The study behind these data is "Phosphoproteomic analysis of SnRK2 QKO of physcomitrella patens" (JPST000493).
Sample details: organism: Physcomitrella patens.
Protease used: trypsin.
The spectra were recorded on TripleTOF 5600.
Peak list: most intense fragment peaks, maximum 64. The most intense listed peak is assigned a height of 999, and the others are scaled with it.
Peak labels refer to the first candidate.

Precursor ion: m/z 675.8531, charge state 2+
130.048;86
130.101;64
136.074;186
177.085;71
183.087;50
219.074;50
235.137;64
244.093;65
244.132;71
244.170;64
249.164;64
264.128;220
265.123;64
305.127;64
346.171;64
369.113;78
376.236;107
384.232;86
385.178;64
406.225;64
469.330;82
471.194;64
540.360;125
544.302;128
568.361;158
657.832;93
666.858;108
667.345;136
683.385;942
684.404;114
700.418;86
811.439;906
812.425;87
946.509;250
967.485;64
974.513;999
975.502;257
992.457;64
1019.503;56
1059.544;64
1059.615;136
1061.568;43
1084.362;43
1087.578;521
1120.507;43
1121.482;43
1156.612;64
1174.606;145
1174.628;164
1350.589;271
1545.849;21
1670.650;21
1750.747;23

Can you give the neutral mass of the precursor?
Subtract 1.00728 from the m/z and multiply the result by 2: 1349.692 Da.

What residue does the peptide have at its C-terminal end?
Alanine [A].

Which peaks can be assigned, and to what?
177.09 y2+
967.49 y9+
384.23 b3+
568.36 b5+
683.39 b6+
811.44 b7+
406.23 b7++
974.51 b8+
1087.58 b9+
544.30 b9++
1174.63 b10+
1156.61 b10-H2O+
540.36 a5+
946.51 a8+
666.86 prec-H2O++
667.35 prec-NH3++
244.09 internal DQ
136.07 immonium Y

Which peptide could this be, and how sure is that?
RVQLADQYLSSA
Match probability: 0.99
Could also be: -

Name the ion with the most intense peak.
m/z 974.513 = b8+; the first 8 residues (RVQLADQY), charge 1+.

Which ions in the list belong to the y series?
y2 and y9.

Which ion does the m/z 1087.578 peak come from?
That peak, m/z 1087.578, is b9+: the first 9 residues (RVQLADQYL), charge 1+.